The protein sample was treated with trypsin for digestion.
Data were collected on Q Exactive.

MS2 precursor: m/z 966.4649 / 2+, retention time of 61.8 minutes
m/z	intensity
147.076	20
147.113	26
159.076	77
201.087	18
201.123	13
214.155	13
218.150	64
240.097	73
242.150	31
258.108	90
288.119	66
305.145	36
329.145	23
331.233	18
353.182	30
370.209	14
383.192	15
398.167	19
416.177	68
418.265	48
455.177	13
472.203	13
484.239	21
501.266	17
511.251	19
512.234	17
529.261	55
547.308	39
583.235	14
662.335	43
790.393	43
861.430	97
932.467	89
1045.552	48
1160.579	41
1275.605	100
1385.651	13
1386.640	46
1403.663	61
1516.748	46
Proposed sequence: SAEQLQDDLAAQDESIAK (confidence 99%)
Chemical formula: C79H130N22O34 | Theoretical neutral mass: 1930.9120 Da | Neutral mass: 1930.915 Da
Annotated peaks:
y1: 147.113
y2: 218.150
y3: 331.233
y4: 418.265
y5: 547.308
y6: 662.335
y7: 790.393
y8: 861.430
y9: 932.467
y10: 1045.552
y11: 1160.579
y12: 1275.605
y13: 1403.663
y14: 1516.748
b2: 159.076
b3: 288.119
b4: 416.177
b5: 529.261
y2-17: 201.123
y13-18: 1385.651
y13-17: 1386.640
b4-18: 398.167
b5-18: 511.251
b5-17: 512.234
a5: 501.266
int AE: 201.087
int QL-28: 214.155
int EQ-18: 240.097
int QL: 242.150
int EQ: 258.108
int AEQ: 329.145
int QLQ: 370.209
int LQDD: 472.203